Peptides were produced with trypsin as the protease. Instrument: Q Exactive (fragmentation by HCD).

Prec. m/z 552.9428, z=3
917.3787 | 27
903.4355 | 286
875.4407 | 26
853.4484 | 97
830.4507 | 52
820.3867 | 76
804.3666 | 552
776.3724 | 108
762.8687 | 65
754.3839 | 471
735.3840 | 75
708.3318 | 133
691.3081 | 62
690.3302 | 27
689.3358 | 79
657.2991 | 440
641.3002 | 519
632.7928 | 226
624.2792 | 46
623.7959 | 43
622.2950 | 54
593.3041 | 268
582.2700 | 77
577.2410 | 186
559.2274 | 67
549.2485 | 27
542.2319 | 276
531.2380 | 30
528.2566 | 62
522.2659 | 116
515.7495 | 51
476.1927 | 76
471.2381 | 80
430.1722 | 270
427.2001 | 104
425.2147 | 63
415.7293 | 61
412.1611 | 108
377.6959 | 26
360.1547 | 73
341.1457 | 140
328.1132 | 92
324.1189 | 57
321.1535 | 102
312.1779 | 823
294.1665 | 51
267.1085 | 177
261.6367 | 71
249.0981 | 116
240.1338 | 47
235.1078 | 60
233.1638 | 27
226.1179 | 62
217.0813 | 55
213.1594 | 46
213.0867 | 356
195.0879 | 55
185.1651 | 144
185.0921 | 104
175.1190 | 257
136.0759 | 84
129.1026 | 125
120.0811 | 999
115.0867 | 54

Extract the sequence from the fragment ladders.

Precursor m/z 552.9428, charge 3+, neutral mass 1655.807 Da.

y ions read from the C-terminal end; the starting point is water plus a proton (19.018):
y1 175.1190: +156.1012 = R
y2 312.1779: +137.0589 = H
y3 427.2001: +115.0222 = D
y4 542.2319: +115.0318 = D
y5 641.3002: +99.0683 = V
y6 754.3839: +113.0837 = L/I
y7 853.4484: +99.0645 = V
From the last y ion up to MH+: 803.37 = an unassigned stretch

b ladder from the N-terminus, baseline proton = 1.007:
b2 195.0879: +194.0806 = a gap that may be G + H (this step gives no order)
b4 471.2381: +276.1502 = a gap that may be L/I + Y (this step gives no order)
b5 528.2566: +57.0185 = G
b6 657.2991: +129.0425 = E
b7 804.3666: +147.0675 = F
b8 903.4355: +99.0689 = V

Combined: (194.0806 Da)(276.1502 Da)GEFVLVDDHR. These steps give only the mass of each gap. Mass does not tell L from I, so L stands for either.

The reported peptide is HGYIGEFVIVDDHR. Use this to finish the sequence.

194.0806 = HG (calculated 194.080)
276.1502 = YI (calculated 276.147)
Whole peptide: calculated 1655.806 Da, measured 1655.807.

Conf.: 99%
Peak annotations: 120.08 immonium F | 312.18 y2+ | 804.37 b7+ | 641.30 y5+ | 754.38 y6+ | 657.30 b6+ | 903.44 b8+ | 542.23 y4+ | 175.12 y1+ | 185.17 internal-VI-CO | 776.37 a7+ | 427.20 y3+ | 321.15 y5++ | 853.45 y7+ | 136.08 immonium Y | 471.24 b4+ | 528.26 b5+ | 195.09 b2+ | 294.17 y2-H2O+ | 624.28 y5-NH3+ | 213.16 internal-VI | 875.44 a8+ | 377.70 y6++